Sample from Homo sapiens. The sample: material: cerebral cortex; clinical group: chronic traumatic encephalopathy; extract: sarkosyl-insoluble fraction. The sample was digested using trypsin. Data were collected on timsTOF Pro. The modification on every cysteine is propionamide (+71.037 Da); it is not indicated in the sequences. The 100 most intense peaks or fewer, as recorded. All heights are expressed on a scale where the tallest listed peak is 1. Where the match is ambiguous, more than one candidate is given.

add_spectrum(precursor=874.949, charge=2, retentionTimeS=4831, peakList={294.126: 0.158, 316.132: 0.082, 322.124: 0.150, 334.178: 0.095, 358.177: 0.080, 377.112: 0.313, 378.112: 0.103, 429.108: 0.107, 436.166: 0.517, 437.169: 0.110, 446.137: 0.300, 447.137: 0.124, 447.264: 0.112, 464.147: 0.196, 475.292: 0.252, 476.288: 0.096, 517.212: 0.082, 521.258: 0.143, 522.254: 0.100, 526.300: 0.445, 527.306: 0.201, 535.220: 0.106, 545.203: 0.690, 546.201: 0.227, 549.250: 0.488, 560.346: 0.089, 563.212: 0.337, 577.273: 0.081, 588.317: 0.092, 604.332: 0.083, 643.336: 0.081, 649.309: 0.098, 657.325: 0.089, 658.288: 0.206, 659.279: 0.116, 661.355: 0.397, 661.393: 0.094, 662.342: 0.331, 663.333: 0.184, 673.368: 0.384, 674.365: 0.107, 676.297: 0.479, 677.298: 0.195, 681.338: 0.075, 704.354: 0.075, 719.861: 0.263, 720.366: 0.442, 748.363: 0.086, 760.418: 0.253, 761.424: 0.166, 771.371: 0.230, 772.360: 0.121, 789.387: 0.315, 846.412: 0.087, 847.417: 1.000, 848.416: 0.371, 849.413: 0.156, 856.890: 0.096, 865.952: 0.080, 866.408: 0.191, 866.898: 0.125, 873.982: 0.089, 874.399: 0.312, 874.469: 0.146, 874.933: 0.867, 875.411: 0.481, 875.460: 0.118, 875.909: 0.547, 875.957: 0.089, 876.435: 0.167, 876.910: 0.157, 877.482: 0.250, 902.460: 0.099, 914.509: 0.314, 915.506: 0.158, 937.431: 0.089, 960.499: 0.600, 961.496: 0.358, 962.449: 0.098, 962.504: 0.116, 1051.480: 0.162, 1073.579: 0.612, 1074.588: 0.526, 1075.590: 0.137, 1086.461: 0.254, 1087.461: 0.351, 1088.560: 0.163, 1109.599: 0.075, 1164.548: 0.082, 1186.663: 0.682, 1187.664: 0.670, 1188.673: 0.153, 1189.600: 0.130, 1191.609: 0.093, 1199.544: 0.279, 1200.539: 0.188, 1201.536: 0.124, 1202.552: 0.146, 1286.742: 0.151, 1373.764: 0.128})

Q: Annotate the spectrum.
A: [(526.300, "y5"), (673.368, "y6"), (847.417, "y7"), (960.499, "y8"), (1073.579, "y9"), (1186.663, "y10"), (760.418, "y13^2"), (377.112, "b3"), (464.147, "b4"), (563.212, "b5"), (676.297, "b6"), (789.387, "b7"), (902.460, "b8"), (446.137, "b4-H2O"), (545.203, "b5-H2O"), (658.288, "b6-H2O"), (659.279, "b6-NH3"), (771.371, "b7-H2O"), (772.360, "b7-NH3"), (535.220, "a5"), (874.469, "a8"), (865.952, "precursor-H2O^2"), (294.126, "int. CF-CO"), (322.124, "int. CF"), (378.112, "b3 13C"), (447.137, "b4-H2O 13C"), (527.306, "y5 13C"), (546.201, "b5-H2O 13C"), (677.298, "b6 13C"), (848.416, "y7 13C"), (849.413, "y7 13C2"), (961.496, "y8 13C"), (962.504, "y8 13C2"), (1074.588, "y9 13C"), (1075.590, "y9 13C2"), (1187.664, "y10 13C"), (1188.673, "y10 13C2")]

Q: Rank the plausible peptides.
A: DNM(ox)SVILICFPNAPK (near certain)
Further peaks fit a co-eluting peptide: LGYILTCPSNLGTGLR, charge 2, m/z 874.97; its peaks: b3 334.178, b4 447.264, b5 560.346, b6 661.393, y9 914.509, y10 1088.560, y11 1189.600